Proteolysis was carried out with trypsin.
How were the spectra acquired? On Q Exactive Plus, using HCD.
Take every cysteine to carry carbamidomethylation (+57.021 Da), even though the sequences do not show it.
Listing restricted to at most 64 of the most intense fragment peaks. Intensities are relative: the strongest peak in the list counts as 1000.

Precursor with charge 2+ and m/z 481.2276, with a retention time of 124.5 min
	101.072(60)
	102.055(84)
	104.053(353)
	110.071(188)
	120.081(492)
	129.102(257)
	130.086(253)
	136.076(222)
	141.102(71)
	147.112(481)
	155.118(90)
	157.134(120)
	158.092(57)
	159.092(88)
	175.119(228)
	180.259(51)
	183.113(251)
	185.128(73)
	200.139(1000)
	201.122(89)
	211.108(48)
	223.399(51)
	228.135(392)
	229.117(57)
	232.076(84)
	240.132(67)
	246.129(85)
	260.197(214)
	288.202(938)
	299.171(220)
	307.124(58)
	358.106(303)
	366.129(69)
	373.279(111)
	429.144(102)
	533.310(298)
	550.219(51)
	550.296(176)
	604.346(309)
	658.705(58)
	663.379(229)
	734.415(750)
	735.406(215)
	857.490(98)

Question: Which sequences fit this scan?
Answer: [Gln->pyro-Glu]-QDMACLLK (confidence 0.99)

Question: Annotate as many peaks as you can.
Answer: 147.112 y1 +K | 260.197 y2 +L | 373.279 y3 +L | 533.310 y4 +C | 604.346 y5 +A | 358.106 b3 +[Gln->pyro-Glu]-QDM | 429.144 b4 +A | 129.102 y1-H2O | 130.086 y1-NH3 | 101.072 immonium Q | 104.053 immonium M